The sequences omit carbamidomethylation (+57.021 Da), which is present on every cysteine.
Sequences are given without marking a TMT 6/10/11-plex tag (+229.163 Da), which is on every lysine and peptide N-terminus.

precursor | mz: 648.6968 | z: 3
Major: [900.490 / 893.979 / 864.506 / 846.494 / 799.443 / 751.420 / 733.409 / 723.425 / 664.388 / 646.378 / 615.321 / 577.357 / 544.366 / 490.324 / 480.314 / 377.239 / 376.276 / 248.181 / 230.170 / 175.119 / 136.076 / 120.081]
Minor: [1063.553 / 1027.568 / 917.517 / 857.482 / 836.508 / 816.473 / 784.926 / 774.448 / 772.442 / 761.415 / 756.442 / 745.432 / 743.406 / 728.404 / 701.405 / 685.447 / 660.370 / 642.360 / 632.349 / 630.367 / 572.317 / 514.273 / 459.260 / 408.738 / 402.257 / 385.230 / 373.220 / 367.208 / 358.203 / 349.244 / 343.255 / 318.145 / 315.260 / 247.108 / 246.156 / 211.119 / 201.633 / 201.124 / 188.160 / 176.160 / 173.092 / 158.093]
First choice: FLSSSLYTALTEARR 0.99
Modifications: only the fixed ones | Chemical formula: C84[13C]4H143N22[15N]O26 | Bonds covered: 12 of 14 | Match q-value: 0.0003 | Precursor neutral mass: 1943.069 Da | Stretches of unproven order: T11-E12, A13-R14
Peak labels: Imm-Y (136.076), b5 (751.420), cleaved tag (230.170), y1 (175.119), b6 (864.506), b5-H2O (733.409), b1 (377.239), b2 (490.324), b4 (664.388), Imm-F (120.081), b6-H2O (846.494), y7-NH3 (799.443), y8-NH3 (900.490), b3 (577.357), y5-NH3 (615.321), a5 (723.425), b4-H2O (646.378), y3²⁺ (201.633), y6-NH3 (728.404), a1 (349.244), b7 (1027.568), y9-NH3 (1063.553), a6 (836.508), y5 (632.349), y3 (402.257), y6 (745.432), y3-NH3 (385.230), y4-NH3 (514.273), y7 (816.473), y1-NH3 (158.093), y8 (917.517), internal-TA (173.092), internal-LS (201.124), y7²⁺ (408.738), y8²⁺ (459.260), y6²⁺ (373.220)

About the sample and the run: Sample: Homo sapiens. Conditions of this sample: material: lung tissue; clinical group: never-smoker lung adenocarcinoma without EGFR or ALK alteration; extract: tryptic peptides, high-pH reversed-phase fraction, global proteome; fraction: 5. Digest: trypsin. Measured on Q Exactive (HCD).